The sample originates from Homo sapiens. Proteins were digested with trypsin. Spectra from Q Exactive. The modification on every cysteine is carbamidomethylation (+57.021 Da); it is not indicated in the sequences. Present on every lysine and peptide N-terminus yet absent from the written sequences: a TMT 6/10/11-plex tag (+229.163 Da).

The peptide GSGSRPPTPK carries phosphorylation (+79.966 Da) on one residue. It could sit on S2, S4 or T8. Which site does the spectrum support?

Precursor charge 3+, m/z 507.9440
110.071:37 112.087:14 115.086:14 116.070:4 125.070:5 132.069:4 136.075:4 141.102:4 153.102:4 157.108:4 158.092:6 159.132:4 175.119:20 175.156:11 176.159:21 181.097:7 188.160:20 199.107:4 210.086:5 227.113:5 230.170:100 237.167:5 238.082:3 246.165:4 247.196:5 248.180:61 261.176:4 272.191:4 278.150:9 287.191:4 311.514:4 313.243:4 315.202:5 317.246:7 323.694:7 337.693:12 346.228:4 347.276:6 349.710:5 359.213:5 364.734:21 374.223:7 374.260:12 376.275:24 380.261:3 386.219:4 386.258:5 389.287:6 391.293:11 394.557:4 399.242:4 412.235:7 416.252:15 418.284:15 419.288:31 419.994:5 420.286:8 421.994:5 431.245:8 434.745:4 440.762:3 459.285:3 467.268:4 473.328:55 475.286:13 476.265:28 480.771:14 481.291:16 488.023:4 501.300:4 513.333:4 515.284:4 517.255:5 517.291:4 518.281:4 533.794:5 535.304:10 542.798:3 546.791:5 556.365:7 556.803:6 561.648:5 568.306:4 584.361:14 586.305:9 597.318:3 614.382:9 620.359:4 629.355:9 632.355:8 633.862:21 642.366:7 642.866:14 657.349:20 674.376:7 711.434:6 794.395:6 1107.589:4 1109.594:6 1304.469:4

Site assignment: T8 (GSGSRPPT[Phospho]PK). The ions b5^2 at 337.693, b7^2 at 434.745 and b5 at 674.376 fit T8 and not S4. T8 accounts for b5^2 at 337.693, b2 at 374.223 and b3 at 431.245, which S2 cannot do.

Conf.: 0.99
Annotation:
- Imm-R-NH3, 112.087
- tag ion, 230.170
- y2^2, 237.167
- b1, 287.191
- b5^2, 337.693
- a2, 346.228
- b2, 374.223
- y1, 376.275
- b6^2, 386.219
- b3, 431.245
- b7^2, 434.745
- y2, 473.328
- precursor-H3PO4^3, 475.286
- b8-H3PO4^2, 476.265
- b4, 518.281
- y3-H3PO4, 556.365
- b5-NH3, 657.349
- b5, 674.376